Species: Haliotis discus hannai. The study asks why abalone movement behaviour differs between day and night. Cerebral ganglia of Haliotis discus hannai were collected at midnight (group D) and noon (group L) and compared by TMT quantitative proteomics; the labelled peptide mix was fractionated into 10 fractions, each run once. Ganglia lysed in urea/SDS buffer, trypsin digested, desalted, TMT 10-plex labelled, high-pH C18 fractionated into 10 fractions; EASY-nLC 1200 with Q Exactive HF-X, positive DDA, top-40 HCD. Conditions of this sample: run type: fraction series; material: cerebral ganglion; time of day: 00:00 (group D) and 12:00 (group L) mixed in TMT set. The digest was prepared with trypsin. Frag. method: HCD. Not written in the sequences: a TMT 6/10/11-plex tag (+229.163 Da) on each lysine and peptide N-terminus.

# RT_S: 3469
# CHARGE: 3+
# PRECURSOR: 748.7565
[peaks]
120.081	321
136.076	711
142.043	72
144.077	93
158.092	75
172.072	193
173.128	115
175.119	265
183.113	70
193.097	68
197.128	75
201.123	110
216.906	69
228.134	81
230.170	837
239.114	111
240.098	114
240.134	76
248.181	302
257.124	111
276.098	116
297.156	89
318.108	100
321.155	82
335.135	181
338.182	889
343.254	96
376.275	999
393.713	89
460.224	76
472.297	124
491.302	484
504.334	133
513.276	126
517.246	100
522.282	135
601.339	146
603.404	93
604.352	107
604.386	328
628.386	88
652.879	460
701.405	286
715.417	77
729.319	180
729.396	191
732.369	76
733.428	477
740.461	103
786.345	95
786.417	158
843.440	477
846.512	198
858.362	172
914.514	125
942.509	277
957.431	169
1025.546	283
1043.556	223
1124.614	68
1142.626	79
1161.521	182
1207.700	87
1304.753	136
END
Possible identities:
  LEEQGGVTVQQIEIN(+0.98)K, probability 0.99
Modified residues: deamidation on N15 | Theoretical neutral mass: 2243.2415 Da | Share of listed intensity explained: 46% | Backbone bonds with an ion: 14 of 15 | From protein: Paramyosin (A0A286QYA2) | Location: 72-87
Identified fragments: y1 = 376.275; whole tag = 230.170; y2 = 491.302; b6 = 843.440; y4 = 733.428; y3 = 604.386; y10^2 = 701.405; b8-18 = 1025.546; b7 = 942.509; b8 = 1043.556; y5 = 846.512; b4 = 729.396; b5 = 786.417; b3 = 601.339; a7 = 914.514; b2 = 472.297; b1 = 343.254; b9 = 1142.626; y4-18 = 715.417; b9-18 = 1124.614